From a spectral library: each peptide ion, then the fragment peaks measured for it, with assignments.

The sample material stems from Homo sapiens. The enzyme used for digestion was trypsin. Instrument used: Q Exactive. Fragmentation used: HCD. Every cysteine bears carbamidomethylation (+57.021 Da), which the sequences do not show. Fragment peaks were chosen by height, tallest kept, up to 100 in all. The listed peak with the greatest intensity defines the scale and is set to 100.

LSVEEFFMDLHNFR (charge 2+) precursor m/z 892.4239
120.081   22 imm(F)
121.400   14
175.118   15 y1+
201.123   90 b2+
229.118   40 int(VE)
259.092   19 int(EE)
282.182   34 b3-H2O+
432.178   22
436.231   29 y3+
540.258   25 y8++
573.290   35 y4+
574.287   25
686.370   95 y5+
801.404   30 y6+
932.444   100 y7+
1079.516   93 y8+
1226.597   31 y9+
1355.628   63 y10+
Assignment confidence: 0.99

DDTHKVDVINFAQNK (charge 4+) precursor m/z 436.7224
120.081   100 imm(F)
129.102   39 y1-H2O+
129.109   2
130.086   19 y1-NH3+
147.113   22 y1+
149.023   15
162.019   5
185.056   5
185.165   6
187.108   6 int(VD-CO)
198.087   3
199.181   4
200.103   4 int(AQ)
203.066   3 a2+
209.092   4
212.946   3
215.103   3 int(VD)
217.098   6
225.098   5
226.082   12 b4-H2O++
226.119   14
231.061   6 b2+
243.109   5 int(QN)
244.129   4 y2-NH3+
245.091   4
251.148   4
261.156   31 y2+
332.509   4
337.151   4
354.177   6
355.161   4
371.203   40 y3-H2O+
372.187   54 y3-NH3+
378.181   6
389.213   32 y3+
406.182   20 b7++
415.195   4
422.206   23
432.713   4
440.215   14
441.720   22
446.711   7 b8-H2O++
455.716   45 b8++
460.252   40 y4+
465.247   5
469.169   5 b4+
485.652   5
489.751   7
498.263   24
512.745   5
569.279   5 b10++
607.323   11 y5+
620.303   6
647.337   5
744.441   12
811.359   20 b7+
910.422   17 b8+
Assignment confidence: 0.99

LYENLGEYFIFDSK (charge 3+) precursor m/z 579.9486
120.081   54 imm(F)
129.103   9 y1-H2O+
130.087   4 y1-NH3+
136.076   100 imm(Y)
167.055   5
187.071   6 int(GE)
216.135   8 y2-H2O+
233.164   26 int(FI-CO)
234.144   56 y2+
249.160   7 a2+
261.160   7 int(FI)
277.155   7 b2+
283.142   6 int(YF-CO)
293.115   7 int(YE)
311.139   6 int(YF)
349.173   20 y3+
464.957   9
485.642   9
496.238   61 y4+
520.242   12 b4+
583.242   7
609.323   45 y5+
756.394   28 y6+
919.457   11 y7+
1347.379   8
Assignment confidence: 0.99